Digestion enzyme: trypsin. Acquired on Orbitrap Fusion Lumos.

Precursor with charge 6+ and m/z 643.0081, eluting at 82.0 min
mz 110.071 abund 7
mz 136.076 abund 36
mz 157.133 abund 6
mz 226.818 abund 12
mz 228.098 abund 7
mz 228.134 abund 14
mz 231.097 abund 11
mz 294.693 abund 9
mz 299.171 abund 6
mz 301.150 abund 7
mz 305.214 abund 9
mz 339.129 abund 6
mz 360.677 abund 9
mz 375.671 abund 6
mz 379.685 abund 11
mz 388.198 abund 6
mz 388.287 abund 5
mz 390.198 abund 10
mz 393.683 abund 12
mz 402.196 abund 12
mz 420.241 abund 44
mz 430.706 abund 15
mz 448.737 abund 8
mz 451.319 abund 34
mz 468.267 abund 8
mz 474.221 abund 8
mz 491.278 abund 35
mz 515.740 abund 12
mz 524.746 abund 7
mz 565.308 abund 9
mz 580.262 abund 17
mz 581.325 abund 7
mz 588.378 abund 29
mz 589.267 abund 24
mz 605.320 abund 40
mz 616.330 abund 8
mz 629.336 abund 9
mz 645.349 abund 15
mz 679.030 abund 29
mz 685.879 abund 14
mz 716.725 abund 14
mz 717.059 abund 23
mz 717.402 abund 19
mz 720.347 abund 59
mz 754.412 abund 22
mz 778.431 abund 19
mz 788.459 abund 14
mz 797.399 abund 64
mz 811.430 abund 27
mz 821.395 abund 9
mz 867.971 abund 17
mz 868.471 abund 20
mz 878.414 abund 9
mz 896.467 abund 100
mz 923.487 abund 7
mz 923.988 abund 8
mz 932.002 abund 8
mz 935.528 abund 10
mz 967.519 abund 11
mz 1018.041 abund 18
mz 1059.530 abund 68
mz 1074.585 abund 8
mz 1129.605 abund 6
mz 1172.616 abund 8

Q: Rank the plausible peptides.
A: [TMTpro]-DANDTGSTEVQVALLTAQINHLQGHFAEHK[TMTpro]
Conf.: high, 99%
Competing matches: none in contention

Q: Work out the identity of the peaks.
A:
ion	m/z
imm(H)	110.071
internal VQ	228.134
internal TE	231.097
y2(2+)	294.693
internal QVA	299.171
internal TAQ	301.150
cleaved tag	305.214
b1	420.241
y1	451.319
y5(2+)	468.267
b2	491.278
y7(2+)	565.308
y2	588.378
b3	605.320
y8(2+)	629.336
y14(3+)	645.349
y15(3+)	679.030
y9(2+)	685.879
y16(3+)	716.725
y16(3+) M+1	717.059
b4	720.347
y10(2+)	754.412
y4	788.459
y11(2+)	811.430
b5	821.395
y12(2+)	867.971
y12(2+) M+1	868.471
b6	878.414
y13-NH3(2+)	923.487
y13-NH3(2+) M+1	923.988
y13(2+)	932.002
y5	935.528
y14(2+)	967.519
y15(2+)	1018.041
y16(2+)	1074.585
y7	1129.605